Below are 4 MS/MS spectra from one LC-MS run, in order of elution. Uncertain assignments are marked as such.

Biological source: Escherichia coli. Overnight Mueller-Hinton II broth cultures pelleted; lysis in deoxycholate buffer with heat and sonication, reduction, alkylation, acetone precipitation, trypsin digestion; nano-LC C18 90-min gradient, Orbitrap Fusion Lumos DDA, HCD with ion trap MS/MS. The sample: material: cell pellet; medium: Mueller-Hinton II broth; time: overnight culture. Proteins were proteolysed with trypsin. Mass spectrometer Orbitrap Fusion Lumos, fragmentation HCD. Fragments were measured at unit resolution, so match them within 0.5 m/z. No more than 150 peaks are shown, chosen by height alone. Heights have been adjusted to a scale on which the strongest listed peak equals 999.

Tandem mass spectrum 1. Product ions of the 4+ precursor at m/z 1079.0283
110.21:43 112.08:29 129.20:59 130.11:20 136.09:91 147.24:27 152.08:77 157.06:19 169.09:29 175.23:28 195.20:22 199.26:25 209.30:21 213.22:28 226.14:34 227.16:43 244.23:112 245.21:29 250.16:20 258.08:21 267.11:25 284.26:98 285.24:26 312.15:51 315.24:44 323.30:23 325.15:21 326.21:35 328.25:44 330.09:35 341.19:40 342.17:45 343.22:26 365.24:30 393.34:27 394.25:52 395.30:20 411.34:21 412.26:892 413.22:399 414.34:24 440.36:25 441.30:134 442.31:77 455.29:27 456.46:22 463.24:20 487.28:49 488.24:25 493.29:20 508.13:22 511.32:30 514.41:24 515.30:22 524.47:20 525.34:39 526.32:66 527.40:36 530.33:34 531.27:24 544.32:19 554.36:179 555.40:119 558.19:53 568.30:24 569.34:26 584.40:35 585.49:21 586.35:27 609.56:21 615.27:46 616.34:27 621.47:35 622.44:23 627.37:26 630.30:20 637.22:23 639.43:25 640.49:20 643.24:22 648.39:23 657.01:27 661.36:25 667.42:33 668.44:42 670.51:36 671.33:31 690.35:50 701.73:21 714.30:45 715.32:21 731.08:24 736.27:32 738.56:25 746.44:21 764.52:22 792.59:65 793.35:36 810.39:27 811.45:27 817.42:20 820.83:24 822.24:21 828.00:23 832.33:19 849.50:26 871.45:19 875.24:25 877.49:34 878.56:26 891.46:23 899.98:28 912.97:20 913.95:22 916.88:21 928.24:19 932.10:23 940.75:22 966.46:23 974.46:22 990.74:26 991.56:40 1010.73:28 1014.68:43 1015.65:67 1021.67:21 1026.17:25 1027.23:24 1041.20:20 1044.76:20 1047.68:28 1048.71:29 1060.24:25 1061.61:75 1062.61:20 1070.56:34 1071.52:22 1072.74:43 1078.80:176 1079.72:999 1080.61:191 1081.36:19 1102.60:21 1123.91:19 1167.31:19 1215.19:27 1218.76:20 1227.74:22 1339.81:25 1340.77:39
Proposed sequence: GYEHAGVYNPEGVGGTHVMYVLHHADQPELYHGLPKDPK isolated at M+1
Chance of being right: 0.85
Share of listed intensity explained: 5%
From protein: Formate dehydrogenase, nitrate-inducible, iron-sulfur subunit (fdnH, P0AAJ3)
Location: 207-245
Residues the ladder does not order: G1-A5, Y8-Y31, H32-K39
Assigned peaks: {"891.46": "y8", "558.19": "b5", "615.27": "b6 +G", "714.30": "b7 +V", "244.23": "y2 or b4++", "136.09": "imm Y", "715.32": "b7 isotope"}

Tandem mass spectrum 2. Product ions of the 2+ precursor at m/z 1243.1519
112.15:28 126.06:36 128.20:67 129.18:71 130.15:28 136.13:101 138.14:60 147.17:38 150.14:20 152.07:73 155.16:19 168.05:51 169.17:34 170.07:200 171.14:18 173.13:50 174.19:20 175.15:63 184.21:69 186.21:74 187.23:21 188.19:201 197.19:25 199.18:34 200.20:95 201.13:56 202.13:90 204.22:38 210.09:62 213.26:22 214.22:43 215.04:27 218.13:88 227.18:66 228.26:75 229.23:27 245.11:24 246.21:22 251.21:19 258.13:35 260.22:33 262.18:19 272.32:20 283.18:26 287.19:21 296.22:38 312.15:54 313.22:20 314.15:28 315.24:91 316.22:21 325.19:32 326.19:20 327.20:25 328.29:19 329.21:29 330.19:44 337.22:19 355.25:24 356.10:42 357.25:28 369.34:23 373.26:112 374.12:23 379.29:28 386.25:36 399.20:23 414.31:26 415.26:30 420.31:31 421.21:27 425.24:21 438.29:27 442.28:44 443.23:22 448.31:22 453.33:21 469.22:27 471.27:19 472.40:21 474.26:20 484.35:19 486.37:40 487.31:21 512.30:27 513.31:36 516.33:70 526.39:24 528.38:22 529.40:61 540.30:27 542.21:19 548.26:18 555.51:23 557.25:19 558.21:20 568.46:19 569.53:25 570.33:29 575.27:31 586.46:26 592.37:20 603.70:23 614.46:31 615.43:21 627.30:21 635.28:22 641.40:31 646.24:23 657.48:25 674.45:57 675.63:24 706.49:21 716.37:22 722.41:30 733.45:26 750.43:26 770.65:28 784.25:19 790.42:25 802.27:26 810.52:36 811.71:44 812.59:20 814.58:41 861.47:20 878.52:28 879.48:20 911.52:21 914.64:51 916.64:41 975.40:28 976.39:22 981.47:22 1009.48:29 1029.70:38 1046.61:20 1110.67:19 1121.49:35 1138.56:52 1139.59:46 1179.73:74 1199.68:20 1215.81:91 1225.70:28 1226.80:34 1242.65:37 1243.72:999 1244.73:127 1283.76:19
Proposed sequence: SINVDDFDPEELATKPVKLPEK isolated at M+1
Chance of being right: 0.85
Share of listed intensity explained: 12%
From protein: Acyl-coenzyme A dehydrogenase (fadE, Q8X7R2)
Location: 786-807
Residues the ladder does not order: S1-N3, D6-L12, A13-K15, P16-V17, P20-E21
Assigned peaks: {"147.17": "y1 +K", "373.26": "y3 +PE", "486.37": "y4 +L", "614.46": "y5 +K", "810.52": "y7 +PV", "1110.67": "y10 +ATK", "315.24": "b3 +SIN", "414.31": "b4 +V", "529.40": "b5 +D", "129.18": "y1-H2O", "512.30": "b5-NH3", "627.30": "b6-NH3", "173.13": "a2", "287.19": "a3", "386.25": "a4", "878.52": "a8", "975.40": "a9", "374.12": "y3 isotope"}

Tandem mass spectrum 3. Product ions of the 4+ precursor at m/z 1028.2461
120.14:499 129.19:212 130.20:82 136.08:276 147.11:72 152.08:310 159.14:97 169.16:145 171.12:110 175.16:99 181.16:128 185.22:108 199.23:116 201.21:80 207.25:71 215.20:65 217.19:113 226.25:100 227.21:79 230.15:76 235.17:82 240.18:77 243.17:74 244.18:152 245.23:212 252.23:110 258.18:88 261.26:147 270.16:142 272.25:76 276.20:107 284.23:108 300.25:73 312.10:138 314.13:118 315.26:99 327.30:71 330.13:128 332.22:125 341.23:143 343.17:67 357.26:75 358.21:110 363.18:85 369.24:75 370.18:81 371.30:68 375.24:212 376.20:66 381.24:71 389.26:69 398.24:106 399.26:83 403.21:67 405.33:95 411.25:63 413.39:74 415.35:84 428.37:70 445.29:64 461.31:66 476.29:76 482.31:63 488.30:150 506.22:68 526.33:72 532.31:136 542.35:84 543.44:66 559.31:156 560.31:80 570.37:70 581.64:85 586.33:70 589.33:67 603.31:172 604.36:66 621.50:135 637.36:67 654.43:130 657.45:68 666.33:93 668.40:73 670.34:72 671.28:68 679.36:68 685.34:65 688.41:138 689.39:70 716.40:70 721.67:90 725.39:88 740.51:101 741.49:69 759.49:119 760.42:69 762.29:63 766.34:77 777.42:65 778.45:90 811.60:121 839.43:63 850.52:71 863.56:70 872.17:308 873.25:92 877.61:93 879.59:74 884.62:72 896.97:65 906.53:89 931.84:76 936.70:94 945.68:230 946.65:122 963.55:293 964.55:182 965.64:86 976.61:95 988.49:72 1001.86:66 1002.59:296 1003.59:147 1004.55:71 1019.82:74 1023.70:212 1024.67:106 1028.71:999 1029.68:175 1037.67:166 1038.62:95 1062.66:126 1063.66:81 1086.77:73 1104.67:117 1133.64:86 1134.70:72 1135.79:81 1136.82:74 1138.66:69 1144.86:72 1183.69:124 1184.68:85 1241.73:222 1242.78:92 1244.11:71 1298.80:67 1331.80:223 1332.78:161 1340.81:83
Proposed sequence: [Delta:H(2)C(2)]-AADNKKPVNSWTC[Carbamidomethyl]EDFLAVDESFQPTAVGFAEALNNK
Chance of being right: 0.85
Share of listed intensity explained: 29%
From protein: Acid stress chaperone HdeA (hdeA, P0AET0)
Location: 27-63
Residues the ladder does not order: A1-A2, P7-V8, N9-D15, L17-A18, V19-D20, E21-Q24, P25-T26
Assigned peaks: {"147.11": "y1 +K", "261.26": "y2 +N", "375.24": "y3 +N", "488.30": "y4 +L", "559.31": "y5 +A", "688.41": "y6 +E", "759.49": "y7 +A", "906.53": "y8 +F", "963.55": "y9 +G", "1062.66": "y10 +V", "1133.64": "y11 +A", "1331.80": "y13 +PT", "169.16": "b2 +[Delta:H(2)C(2)]-AA", "284.23": "b3 +D", "398.24": "b4 +N", "526.33": "b5 +K", "654.43": "b6 +K", "850.52": "b8 +PV", "872.17": "b15++", "945.68": "b16++ +F", "1037.67": "b18++ +LA", "1144.86": "b20++ +VD", "129.19": "y1-H2O", "243.17": "y2-H2O", "357.26": "y3-H2O", "358.21": "y3-NH3", "542.35": "y5-NH3", "637.36": "b6-NH3", "120.14": "imm F", "159.14": "imm W", "376.20": "y3 isotope", "689.39": "y6 isotope", "760.42": "y7 isotope", "1063.66": "y10 isotope", "1134.70": "y11 isotope", "1332.78": "y13 isotope"}

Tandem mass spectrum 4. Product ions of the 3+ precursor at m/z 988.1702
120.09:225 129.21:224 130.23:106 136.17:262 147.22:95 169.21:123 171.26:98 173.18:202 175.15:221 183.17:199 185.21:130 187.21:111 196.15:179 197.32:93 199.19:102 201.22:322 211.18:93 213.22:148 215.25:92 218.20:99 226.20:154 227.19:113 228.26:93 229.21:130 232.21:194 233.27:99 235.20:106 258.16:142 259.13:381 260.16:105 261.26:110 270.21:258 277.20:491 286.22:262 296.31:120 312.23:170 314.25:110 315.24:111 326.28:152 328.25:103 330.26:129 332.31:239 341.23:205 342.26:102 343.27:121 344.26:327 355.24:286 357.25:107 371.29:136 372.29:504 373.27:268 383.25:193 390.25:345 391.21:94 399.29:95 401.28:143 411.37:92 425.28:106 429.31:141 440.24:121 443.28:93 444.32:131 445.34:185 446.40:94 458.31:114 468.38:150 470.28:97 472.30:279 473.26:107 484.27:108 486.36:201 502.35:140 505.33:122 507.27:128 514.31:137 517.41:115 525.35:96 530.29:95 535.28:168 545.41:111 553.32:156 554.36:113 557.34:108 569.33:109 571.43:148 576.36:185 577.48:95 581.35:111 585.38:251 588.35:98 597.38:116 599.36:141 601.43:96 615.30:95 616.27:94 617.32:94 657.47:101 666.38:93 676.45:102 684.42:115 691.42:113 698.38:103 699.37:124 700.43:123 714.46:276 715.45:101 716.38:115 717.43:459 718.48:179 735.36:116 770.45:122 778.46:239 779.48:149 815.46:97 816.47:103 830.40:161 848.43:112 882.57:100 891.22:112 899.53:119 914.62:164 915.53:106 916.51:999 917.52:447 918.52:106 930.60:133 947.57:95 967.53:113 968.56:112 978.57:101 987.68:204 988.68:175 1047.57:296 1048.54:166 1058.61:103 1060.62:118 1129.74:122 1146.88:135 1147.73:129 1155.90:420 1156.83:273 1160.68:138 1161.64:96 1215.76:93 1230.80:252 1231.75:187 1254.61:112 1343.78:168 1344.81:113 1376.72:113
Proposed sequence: EM[Oxidation]IYVPGDLFSVNHLTAQNVPNLFAR isolated at M+1
Chance of being right: 0.75
Not ruled out: EM[Oxidation]IYVPGDLFSVN[Deamidated]HLTAQNVPNLFAR - 0.10
From protein: Phosphatidylserine decarboxylase proenzyme (psd, P0A8K3)
Location: 156-181
Assigned peaks (best match): {"175.15": "y1 +R", "717.43": "y6", "816.47": "y7 +V", "930.60": "y8 +N", "1058.61": "y9 +Q", "1129.74": "y10 +A", "1230.80": "y11 +T", "1343.78": "y12 +L", "891.22": "y16++", "1155.90": "y21++", "277.20": "b2 +EM[Oxidation]", "390.25": "b3 +I", "553.32": "b4 +Y", "259.13": "b2-H2O", "372.29": "b3-H2O", "120.09": "imm F", "136.17": "imm Y", "391.21": "b3 isotope", "718.48": "y6 isotope", "1231.75": "y11 isotope", "1344.81": "y12 isotope"}